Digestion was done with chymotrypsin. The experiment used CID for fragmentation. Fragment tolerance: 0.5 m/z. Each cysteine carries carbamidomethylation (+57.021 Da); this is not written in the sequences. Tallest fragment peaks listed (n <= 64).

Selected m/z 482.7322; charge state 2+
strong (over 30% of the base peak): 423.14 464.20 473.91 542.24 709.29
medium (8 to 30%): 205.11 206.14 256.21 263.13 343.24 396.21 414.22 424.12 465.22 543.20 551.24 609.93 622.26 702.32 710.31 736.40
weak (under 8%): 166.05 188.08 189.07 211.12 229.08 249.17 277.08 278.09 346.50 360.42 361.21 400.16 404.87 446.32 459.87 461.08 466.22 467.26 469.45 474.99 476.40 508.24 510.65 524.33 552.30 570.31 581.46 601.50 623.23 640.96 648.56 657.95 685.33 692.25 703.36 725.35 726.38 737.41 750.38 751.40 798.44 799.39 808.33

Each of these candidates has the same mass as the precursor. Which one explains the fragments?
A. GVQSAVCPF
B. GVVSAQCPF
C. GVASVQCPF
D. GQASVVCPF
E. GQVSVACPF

B

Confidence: 99%
Peak identities: y3 (423.14) | b6 (542.24) | y6 (709.29) | parent-H2O(2+) (473.91) | b7 (702.32) | y2 (263.13) | b3 (256.21) | y4 (551.24) | b6 M+1 (543.20) | y5 (622.26) | y3 M+1 (424.12) | b5 (414.22) | y6 M+1 (710.31) | b4 (343.24) | b5-H2O (396.21) | b7 M+1 (703.36) | b8 (799.39) | b6-H2O (524.33) | y1 (166.05) | y5 M+1 (623.23) | y7 (808.33) | y6-NH3 (692.25) | y4 M+1 (552.30) | b7-NH3 (685.33)